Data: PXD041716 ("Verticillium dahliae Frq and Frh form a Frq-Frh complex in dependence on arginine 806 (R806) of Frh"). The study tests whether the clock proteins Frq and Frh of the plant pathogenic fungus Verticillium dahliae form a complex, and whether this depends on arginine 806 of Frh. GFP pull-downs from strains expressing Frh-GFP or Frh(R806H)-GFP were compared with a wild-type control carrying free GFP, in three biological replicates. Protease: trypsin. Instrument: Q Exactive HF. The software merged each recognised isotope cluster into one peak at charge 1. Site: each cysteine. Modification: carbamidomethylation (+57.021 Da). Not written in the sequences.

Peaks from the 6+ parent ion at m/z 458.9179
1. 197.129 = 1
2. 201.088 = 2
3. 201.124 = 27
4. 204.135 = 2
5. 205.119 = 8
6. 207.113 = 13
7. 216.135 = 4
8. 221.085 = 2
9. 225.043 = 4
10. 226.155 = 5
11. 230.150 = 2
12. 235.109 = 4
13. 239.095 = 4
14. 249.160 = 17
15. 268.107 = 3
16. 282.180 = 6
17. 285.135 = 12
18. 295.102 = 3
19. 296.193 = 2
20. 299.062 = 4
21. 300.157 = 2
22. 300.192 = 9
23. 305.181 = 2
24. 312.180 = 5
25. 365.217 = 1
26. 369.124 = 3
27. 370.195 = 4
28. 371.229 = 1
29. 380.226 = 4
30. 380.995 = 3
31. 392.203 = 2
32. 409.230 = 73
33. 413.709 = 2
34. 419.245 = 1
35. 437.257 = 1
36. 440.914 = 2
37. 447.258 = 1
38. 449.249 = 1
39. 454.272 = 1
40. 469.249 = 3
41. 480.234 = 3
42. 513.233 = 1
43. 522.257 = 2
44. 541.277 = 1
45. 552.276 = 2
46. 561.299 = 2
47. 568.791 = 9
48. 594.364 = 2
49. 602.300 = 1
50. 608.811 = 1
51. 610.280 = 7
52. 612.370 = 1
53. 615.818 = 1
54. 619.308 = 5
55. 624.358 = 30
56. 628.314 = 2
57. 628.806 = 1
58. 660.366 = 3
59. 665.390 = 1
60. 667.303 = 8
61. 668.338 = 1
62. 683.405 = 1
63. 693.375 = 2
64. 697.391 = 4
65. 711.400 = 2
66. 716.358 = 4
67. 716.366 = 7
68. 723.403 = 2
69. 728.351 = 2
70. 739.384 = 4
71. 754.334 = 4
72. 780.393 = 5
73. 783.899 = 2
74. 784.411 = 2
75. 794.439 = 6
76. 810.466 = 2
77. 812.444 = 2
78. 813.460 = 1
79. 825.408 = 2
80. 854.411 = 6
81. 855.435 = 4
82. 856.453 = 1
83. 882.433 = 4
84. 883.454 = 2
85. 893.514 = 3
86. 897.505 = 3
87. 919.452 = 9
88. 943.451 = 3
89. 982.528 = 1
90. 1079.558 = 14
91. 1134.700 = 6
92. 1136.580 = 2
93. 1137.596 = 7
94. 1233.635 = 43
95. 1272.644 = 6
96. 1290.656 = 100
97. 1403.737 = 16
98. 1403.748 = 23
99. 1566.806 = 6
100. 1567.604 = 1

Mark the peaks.
312.18 y2 +HR | 409.23 y3 +P | 205.12 y3++ | 624.36 y5 +SK | 739.38 y6 +D | 370.20 y6++ | 854.41 y7 +D | 1079.56 y9 +PK | 1136.58 y10 +G | 568.79 y10++ | 1233.64 y11 +P | 1290.66 y12 +G | 1403.74 y13 +L | 1566.81 y14 +Y | 783.90 y14++ | 201.12 b2 +TV | 300.19 b3 +V | 371.23 b4 +A | 897.51 b9 | 392.20 y3-NH3 | 608.81 y11-NH3++ | 1272.64 y12-H2O | 282.18 b3-H2O | 711.40 b7-H2O | 201.09 internal AE | 207.11 internal AY-CO | 216.14 internal SK | 226.16 internal KP | 230.15 internal TK | 235.11 internal AY | 300.16 internal VAE | 380.23 internal PGPK | 610.28 internal PGPKDD

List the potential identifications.
1) TVVAETKPALTAYLGPGPKDDSKPHR | 0.99

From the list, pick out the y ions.
y2, y3, y5, y6, y7, y9, y10, y11, y12, y13 and y14.